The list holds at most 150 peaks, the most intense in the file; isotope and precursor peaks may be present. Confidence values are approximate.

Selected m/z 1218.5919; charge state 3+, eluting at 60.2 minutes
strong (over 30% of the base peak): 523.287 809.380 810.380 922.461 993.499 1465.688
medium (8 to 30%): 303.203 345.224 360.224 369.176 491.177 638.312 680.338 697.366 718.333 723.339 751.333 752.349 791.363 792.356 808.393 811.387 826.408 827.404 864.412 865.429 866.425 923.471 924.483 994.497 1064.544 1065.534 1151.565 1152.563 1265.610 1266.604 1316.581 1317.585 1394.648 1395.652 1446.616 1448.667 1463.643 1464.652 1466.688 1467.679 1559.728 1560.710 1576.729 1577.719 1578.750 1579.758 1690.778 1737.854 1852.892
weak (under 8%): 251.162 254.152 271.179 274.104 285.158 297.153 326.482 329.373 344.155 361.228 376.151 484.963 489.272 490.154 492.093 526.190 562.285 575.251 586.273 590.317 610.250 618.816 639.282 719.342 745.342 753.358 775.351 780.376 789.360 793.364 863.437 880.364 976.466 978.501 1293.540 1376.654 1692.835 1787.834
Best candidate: GLLGNGNAEPYDDFLLIDGTLAENSAALGNDYGVGK [very strong, 99%]
Mods: none; Formula: C160H245N41O57; Monoisotopic mass: 3652.7533 Da; Precursor mass error: +0.2 ppm; Share of listed intensity explained: 73%; Cleavages seen: 19 of 35; From protein: Apolipophorins (apolpp, Q9V496); Position in protein: 2913-2948; Residues the ladder does not order: G1-A8, P10-D13, L16-T20, V34-K36
Assignments:
m/z 303.203: y3+
m/z 360.224: y4+
m/z 523.287: y5+
m/z 638.312: y6+
m/z 752.349: y7+
m/z 809.380: y8+
m/z 922.461: y9+
m/z 993.499: y10+
m/z 1064.544: y11+
m/z 1151.565: y12+
m/z 1265.610: y13+
m/z 1394.648: y14+
m/z 1465.688: y15+
m/z 1578.750: y16+
m/z 697.366: b8+
m/z 826.408: b9+
m/z 1316.581: b13+
m/z 1463.643: b14+
m/z 1576.729: b15+
m/z 791.363: y8-H2O+
m/z 792.356: y8-NH3+
m/z 976.466: y10-NH3+
m/z 1376.654: y14-H2O+
m/z 1448.667: y15-NH3+
m/z 680.338: b8-NH3+
m/z 808.393: b9-H2O+
m/z 1446.616: b14-NH3+
m/z 274.104: int. DGT
m/z 344.155: int. NSAA
m/z 376.151: int. PYD
m/z 489.272: int. DFLL
m/z 491.177: int. PYDD
m/z 751.333: int. PYDDFL
m/z 361.228: y4+ 13C
m/z 753.358: y7+ 13C
m/z 793.364: y8-NH3+ 13C
m/z 810.380: y8+ 13C
m/z 811.387: y8+ 13C2
m/z 827.404: b9+ 13C
m/z 923.471: y9+ 13C
m/z 924.483: y9+ 13C2
m/z 994.497: y10+ 13C
m/z 1152.563: y12+ 13C
m/z 1266.604: y13+ 13C
m/z 1317.585: b13+ 13C
m/z 1395.652: y14+ 13C
m/z 1464.652: b14+ 13C
m/z 1466.688: y15+ 13C
m/z 1467.679: y15+ 13C2
m/z 1577.719: b15+ 13C
m/z 1579.758: y16+ 13C

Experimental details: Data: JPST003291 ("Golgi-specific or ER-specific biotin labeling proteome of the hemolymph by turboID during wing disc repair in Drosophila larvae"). The sample was taken from Drosophila melanogaster. The sample: material: larval hemolymph; genotype: fat body Mgat2-V5-TurboID (Golgi-targeted); treatment: wing disc ablation. The sample was digested using trypsin. Spectra from Q Exactive, fragmentation method HCD.